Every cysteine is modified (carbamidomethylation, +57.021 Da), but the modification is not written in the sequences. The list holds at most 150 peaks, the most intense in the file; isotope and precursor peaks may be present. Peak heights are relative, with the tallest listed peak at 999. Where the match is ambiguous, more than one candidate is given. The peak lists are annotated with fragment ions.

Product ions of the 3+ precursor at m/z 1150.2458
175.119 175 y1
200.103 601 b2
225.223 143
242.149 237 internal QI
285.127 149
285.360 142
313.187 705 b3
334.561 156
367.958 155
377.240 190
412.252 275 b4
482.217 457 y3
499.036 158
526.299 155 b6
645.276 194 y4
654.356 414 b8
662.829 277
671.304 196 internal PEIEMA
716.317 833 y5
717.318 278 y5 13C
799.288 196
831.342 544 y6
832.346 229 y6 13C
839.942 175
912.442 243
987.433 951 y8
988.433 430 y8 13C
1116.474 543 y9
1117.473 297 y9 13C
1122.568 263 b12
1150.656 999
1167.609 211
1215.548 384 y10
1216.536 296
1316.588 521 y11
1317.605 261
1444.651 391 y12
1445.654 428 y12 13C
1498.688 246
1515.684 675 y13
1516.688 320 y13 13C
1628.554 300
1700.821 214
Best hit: AQIVGGGAPEIEMALQLAALAQTVEGVDAYCFR
Conf.: almost certain
Alternatives: none found
Molecular formula: C151H242N40O48S2
Precursor mass error: -0.3 ppm
Backbone bonds with an ion: 17 of 32
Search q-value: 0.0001
Organism: Drosophila melanogaster
Residues the ladder does not order: A1-Q2, G7-A8, P9-E12, M13-L20, G26-V27, C31-F32

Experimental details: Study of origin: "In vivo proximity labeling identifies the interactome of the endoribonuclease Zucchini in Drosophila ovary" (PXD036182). Species: Drosophila melanogaster. Proteins were digested with trypsin. Acquisition details: instrument Orbitrap Eclipse, fragmentation HCD.